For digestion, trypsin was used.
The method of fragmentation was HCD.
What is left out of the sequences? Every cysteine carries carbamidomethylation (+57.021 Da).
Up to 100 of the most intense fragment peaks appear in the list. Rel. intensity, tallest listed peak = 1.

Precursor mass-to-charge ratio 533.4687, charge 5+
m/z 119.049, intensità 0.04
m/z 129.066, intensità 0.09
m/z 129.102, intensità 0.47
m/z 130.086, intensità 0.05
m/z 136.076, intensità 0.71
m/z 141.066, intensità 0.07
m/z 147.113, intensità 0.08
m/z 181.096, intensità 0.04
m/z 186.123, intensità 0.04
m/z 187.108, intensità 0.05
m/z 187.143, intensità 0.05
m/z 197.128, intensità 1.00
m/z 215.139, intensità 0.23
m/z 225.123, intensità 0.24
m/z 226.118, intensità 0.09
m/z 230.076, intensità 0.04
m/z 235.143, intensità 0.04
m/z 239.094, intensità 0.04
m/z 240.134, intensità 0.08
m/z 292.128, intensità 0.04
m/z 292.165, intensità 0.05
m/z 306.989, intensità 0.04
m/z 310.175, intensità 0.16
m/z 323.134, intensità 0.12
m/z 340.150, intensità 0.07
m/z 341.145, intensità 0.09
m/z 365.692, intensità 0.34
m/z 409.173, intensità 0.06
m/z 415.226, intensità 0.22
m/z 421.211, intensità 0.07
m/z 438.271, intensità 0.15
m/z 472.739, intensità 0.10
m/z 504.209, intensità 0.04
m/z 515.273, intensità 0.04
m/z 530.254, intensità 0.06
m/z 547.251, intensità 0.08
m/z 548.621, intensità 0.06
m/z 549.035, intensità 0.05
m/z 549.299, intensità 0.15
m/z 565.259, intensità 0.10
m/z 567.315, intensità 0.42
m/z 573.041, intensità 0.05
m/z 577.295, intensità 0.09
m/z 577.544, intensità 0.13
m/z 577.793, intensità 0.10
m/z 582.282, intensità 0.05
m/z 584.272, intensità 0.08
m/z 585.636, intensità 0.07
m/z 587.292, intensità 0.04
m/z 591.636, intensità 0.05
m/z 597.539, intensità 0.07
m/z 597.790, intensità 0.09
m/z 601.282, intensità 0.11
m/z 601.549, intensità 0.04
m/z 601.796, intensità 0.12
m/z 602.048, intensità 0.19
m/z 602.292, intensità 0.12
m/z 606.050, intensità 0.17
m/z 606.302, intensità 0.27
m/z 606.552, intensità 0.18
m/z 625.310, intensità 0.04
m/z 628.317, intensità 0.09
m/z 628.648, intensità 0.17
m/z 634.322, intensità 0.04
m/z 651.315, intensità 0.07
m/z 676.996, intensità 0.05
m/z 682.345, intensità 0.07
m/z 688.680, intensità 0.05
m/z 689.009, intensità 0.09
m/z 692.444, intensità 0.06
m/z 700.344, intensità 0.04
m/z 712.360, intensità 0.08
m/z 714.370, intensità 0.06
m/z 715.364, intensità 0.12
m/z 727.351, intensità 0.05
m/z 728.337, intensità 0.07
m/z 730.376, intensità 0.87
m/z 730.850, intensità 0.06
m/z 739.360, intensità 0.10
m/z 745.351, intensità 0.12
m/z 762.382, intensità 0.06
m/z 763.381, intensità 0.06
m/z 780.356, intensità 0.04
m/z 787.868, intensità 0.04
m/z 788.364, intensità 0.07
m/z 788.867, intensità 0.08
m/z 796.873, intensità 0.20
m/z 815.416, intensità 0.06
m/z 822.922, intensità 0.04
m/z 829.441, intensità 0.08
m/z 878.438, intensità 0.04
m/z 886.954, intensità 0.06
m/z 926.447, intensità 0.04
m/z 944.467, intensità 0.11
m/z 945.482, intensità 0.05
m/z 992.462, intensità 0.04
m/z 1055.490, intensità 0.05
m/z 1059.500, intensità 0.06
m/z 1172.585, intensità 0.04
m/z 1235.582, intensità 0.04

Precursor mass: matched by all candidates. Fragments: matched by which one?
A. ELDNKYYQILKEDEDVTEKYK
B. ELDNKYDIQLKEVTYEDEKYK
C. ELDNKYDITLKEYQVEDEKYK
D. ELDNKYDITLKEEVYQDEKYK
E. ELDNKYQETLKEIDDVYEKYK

(E)

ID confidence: firm
What each peak is: [(129.102, "y1-H2O"), (130.086, "y1-NH3"), (136.076, "imm(Y)"), (147.113, "y1"), (215.139, "a2"), (225.123, "b2-H2O"), (230.076, "int. DN"), (292.128, "int. YQ"), (292.165, "y2-H2O"), (310.175, "y2"), (340.150, "b3-H2O"), (365.692, "y5 2+"), (415.226, "y6 2+"), (438.271, "y3"), (472.739, "y7 2+"), (530.254, "y8 2+"), (548.621, "y13 3+"), (549.299, "y4-H2O"), (567.315, "y4"), (577.793, "y9-H2O 2+"), (582.282, "b5-H2O"), (584.272, "int. YEKY"), (591.636, "y14 3+"), (634.322, "y15 3+"), (651.315, "y10 2+"), (688.680, "y16 3+"), (689.009, "y16 3+ isotope"), (712.360, "y5-H2O"), (715.364, "y11 2+"), (730.376, "y5"), (745.351, "b6-H2O"), (829.441, "y6"), (878.438, "y14-NH3 2+"), (886.954, "y14 2+"), (944.467, "y7"), (1059.500, "y8"), (1172.585, "y9")]